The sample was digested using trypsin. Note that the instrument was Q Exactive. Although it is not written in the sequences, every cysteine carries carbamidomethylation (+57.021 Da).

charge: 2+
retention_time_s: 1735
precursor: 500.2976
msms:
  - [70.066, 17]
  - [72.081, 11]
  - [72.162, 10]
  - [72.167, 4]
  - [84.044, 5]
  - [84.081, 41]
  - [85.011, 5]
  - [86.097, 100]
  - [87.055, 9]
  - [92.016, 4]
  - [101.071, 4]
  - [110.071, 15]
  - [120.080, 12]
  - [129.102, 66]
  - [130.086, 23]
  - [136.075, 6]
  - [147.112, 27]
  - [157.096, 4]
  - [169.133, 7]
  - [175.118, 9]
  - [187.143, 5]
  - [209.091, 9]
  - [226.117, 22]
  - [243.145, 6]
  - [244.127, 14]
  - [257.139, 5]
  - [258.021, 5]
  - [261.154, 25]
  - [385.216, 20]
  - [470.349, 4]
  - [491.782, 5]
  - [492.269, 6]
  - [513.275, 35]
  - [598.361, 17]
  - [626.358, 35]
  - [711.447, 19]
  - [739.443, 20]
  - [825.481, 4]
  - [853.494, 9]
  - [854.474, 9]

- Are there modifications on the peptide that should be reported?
  None to report.

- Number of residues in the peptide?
  8 residues long.

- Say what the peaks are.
  147.11 → y1
261.15 → y2
385.22 → b3
513.28 → b4
257.14 → b4^2+
626.36 → b5
739.44 → b6
129.10 → y1-H2O
130.09 → y1-NH3
243.15 → y2-H2O
244.13 → y2-NH3
825.48 → y7-H2O
598.36 → a5
711.45 → a6
491.78 → precursor-NH3^2+
84.04 → imm. Q-NH3
84.08 → imm. K-NH3
86.10 → imm. L/I
87.06 → imm. N
101.07 → imm. Q

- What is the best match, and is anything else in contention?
  * RLDQLLNK	high

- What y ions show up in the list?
  y1 and y2.

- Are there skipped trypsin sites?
  Missed sites: 1, after R1.

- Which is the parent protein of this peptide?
  Uncharacterized protein (NITMOv2_1180, A0A0K2G9G2), residues 144 to 151.

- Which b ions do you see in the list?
  b3, b4, b5 and b6.